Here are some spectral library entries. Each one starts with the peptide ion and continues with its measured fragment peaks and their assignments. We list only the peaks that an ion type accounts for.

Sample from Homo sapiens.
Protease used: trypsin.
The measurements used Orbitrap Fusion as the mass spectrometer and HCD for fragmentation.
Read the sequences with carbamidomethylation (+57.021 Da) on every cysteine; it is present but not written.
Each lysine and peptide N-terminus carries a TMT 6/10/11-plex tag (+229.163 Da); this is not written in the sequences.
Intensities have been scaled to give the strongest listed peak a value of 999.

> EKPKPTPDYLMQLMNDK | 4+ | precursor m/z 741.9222
136.075 33 imm. Y
230.170 301 tag ion
260.106 47 internal MQ
358.737 35 b2^2+
359.211 17 b1
368.697 26 y4^2+
376.275 350 y1
456.963 35 b6^3+
480.259 25 y6-H2O^2+
491.301 226 y2
527.658 999 b8^3+
582.012 472 b9^3+
585.894 119 b4^2+
588.317 64 y3-NH3
605.345 446 y3
619.706 378 b10^3+
663.388 78 b11^3+
684.945 139 b6^2+
706.074 124 b12^3+
716.468 45 b2
719.351 36 y4-NH3
736.384 448 y4
790.985 692 b8^2+
849.474 195 y5
865.498 26 internal PKPTPD
872.516 518 b9^2+
929.060 395 b10^2+
959.516 24 y6-H2O
960.503 52 y6-NH3
977.528 60 y6
994.573 175 b11^2+
1058.606 128 b12^2+
1108.566 49 y7
Posterior probability: 0.99

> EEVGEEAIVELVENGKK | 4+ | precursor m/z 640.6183
230.170 779 tag ion
345.224 361 y5^3+
376.276 872 y1
395.781 114 y3^2+
444.289 93 y4-NH3^2+
452.803 458 y4^2+
488.255 129 b2
517.321 569 y5^2+
566.859 766 y6^2+
587.324 322 b3
623.404 385 y7^2+
626.343 109 b4-H2O
644.352 301 b4
687.926 651 y8^2+
737.460 575 y9^2+
773.389 568 b5
902.446 745 b6
973.469 999 b7
1086.553 298 b8
Posterior probability: 0.99

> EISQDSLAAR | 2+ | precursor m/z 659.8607
143.080 45 internal AA
158.092 310 y1-NH3
175.118 859 y1
201.123 63 internal IS
229.129 189 y2-NH3
230.169 768 tag ion
246.156 72 y2
300.165 167 y3-NH3
317.189 76 y3
331.125 79 internal SQD
331.216 308 a1
359.211 649 b1
430.276 79 y4
444.299 107 a2
472.298 327 b2
499.294 59 y5-H2O
517.307 999 y5
559.326 183 b3
650.860 129 precursor-H2O^2+
651.348 57 precursor-NH3^2+
687.385 165 b4
760.390 73 y7
802.408 691 b5
847.431 283 y8
871.436 202 b6-H2O
889.444 464 b6
960.506 396 y9
984.513 67 b7-H2O
1002.526 217 b7
1073.567 205 b8
1144.587 189 b9
Posterior probability: 0.99

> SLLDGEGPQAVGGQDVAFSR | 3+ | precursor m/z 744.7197
120.081 79 imm. F
143.118 39 internal AV-CO
155.082 177 internal GP
158.092 33 y1-NH3
171.111 28 internal AV
172.108 302 internal QA-CO
175.119 178 y1
186.087 25 internal GQ
187.071 65 internal GE
198.123 57 internal PQ-CO
200.103 25 internal QA
226.118 484 internal PQ
230.169 181 tag ion
243.108 44 internal GGQ
244.092 39 internal QD
245.125 74 y2-NH3
262.151 92 y2
283.139 229 internal GPQ
286.139 37 internal LDG
297.155 106 internal PQA
301.113 41 internal GQD
317.201 111 b1
354.175 55 internal GPQA
358.134 86 internal GGQD
392.192 52 y3-NH3
402.291 61 a2
409.218 89 y3
412.183 31 internal EGPQ
412.276 22 b2-H2O
430.285 194 b2
463.229 27 y4-NH3
480.255 153 y4
515.378 37 a3
543.371 252 b3
579.324 395 y5
658.397 503 b4
694.351 115 y6
715.418 256 b5
805.380 33 y7-NH3
816.466 208 a6
822.407 39 y7
826.445 60 b6-H2O
844.460 707 b6
873.491 23 a7
879.431 206 y8
883.473 183 b7-H2O
901.482 948 b7
918.448 25 y9-H2O
919.427 53 y9-NH3
936.453 999 y9
1035.520 403 y10
1098.593 33 a9
1106.561 260 y11
1126.586 90 b9
1197.629 51 b10
1217.590 74 y12-NH3
1234.605 42 y12
Posterior probability: 0.99

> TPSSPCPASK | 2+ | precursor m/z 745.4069
133.042 51 imm. C(cam)
157.096 18 internal PS-CO
167.080 46 internal PS-H2O
169.096 19 internal PA
185.091 39 internal PS
230.095 70 internal PC-CO
230.170 999 tag ion
254.113 63 internal PSS-H2O
258.090 146 internal PC
272.123 31 internal PSS
303.222 429 a1
327.111 18 internal SPC-H2O
331.217 664 b1
345.119 20 internal SPC
376.275 203 y1
396.215 19 y5^2+
426.177 43 internal PCPA
444.744 49 y6^2+
445.304 20 y2-H2O
463.308 204 y2
487.304 45 a3
488.258 18 y7^2+
513.212 22 internal PCPAS
515.300 109 b3
534.340 49 y3
580.296 44 y9^2+
584.326 48 b4-H2O
602.333 179 b4
613.383 27 y4-H2O
631.396 777 y4
736.400 97 precursor-H2O^2+
791.422 122 y5
831.423 89 a6
859.412 105 b6
888.480 455 y6
957.485 21 y7-H2O
975.512 142 y7
1027.510 48 b8
1062.546 81 y8
1114.528 38 b9
1141.565 38 y9-H2O
1159.594 592 y9
Posterior probability: 0.99